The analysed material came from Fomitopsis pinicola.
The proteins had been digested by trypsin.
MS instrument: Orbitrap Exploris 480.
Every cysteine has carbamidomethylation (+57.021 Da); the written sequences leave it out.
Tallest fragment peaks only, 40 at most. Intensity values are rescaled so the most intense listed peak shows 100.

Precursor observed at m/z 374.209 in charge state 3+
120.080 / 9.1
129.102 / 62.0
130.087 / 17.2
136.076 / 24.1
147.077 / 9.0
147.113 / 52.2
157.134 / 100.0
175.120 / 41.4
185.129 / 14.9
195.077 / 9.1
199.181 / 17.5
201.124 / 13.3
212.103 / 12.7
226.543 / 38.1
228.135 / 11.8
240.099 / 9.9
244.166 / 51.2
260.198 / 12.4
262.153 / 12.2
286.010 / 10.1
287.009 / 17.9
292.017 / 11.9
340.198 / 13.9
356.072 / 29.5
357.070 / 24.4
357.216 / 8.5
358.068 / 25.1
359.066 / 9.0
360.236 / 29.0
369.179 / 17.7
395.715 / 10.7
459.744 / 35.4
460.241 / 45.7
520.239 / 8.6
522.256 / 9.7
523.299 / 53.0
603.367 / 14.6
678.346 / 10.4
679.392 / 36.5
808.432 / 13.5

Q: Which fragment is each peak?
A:
  175.120 y1
  360.236 y3
  523.299 y4
  262.153 y4^2
  679.392 y6
  340.198 y6^2
  808.432 y7
  185.129 b2
  395.715 y7-H2O^2
  459.744 y8-H2O^2
  460.241 y8-NH3^2
  157.134 a2
  136.076 immonium Y

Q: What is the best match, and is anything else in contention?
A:
1. AIQEGVYGKR (confidence 99%)

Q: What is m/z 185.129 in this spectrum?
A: m/z 185.129 is due to b2, that is, the first 2 residues (AI), charge 1+.